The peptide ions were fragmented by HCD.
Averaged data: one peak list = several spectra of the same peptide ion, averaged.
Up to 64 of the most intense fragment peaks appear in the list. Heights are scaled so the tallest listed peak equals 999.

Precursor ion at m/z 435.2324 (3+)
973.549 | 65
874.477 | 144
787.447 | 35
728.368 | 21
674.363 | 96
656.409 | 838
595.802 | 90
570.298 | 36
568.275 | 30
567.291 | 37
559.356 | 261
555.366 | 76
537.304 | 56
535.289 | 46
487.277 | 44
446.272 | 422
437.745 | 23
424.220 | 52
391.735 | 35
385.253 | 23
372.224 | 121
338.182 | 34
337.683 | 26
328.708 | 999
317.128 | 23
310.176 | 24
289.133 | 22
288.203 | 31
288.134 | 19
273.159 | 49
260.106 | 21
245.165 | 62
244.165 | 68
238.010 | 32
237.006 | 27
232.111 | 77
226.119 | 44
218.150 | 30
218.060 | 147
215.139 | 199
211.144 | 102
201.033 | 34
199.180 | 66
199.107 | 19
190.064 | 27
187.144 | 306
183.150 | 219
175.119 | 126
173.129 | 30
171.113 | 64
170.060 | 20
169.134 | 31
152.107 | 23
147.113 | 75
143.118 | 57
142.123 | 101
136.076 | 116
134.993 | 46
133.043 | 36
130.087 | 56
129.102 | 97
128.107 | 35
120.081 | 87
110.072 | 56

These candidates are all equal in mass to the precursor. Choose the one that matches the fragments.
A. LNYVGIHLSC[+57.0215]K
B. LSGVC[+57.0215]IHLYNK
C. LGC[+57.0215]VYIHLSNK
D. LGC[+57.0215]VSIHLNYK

D; LGC[+57.0215]VSIHLNYK. Counting the matched b and y ions gives 2 for A, 7 for B, 8 for C and 14 for D.

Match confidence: very high, 99%
Peak annotations: 110.072 is imm(H) | 129.102 is y1-18 | 130.087 is y1-17 | 133.043 is imm(C(cam)) | 136.076 is imm(Y) | 143.118 is a2 | 147.113 is y1 | 171.113 is b2 | 310.176 is y2 | 337.683 is y5^2 | 424.220 is y3 | 437.745 is y7^2 | 487.277 is y8^2 | 537.304 is y4 | 567.291 is y9^2 | 595.802 is y10^2 | 674.363 is y5 | 787.447 is y6 | 874.477 is y7 | 973.549 is y8